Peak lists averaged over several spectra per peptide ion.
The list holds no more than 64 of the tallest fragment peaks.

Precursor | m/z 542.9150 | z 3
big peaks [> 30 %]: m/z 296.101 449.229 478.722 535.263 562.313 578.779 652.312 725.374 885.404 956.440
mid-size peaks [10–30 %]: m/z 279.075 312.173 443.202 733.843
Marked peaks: y2 at 312.17, y3 at 449.23, y4 at 562.31, y5 at 725.37, y6 at 885.40, y6^2 at 443.20, y7 at 956.44, y7^2 at 478.72, y8^2 at 535.26, y9^2 at 578.78, y10^2 at 652.31, y11^2 at 733.84, a2 at 296.10
Match: C[Carbamidomethyl]YFSIAC[Carbamidomethyl]YLHHR, probability 0.99
Modifications: carbamidomethylation on C1 and carbamidomethylation on C7 | Formula: C73H103N21O18S2 | Monoisotopic mass: 1625.7231 Da | Backbone bonds with an ion: 10 of 11 | Order not fixed by the main ion series: H11-R12

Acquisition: The origin of the sample is Zea mays. Fragmentation | CID.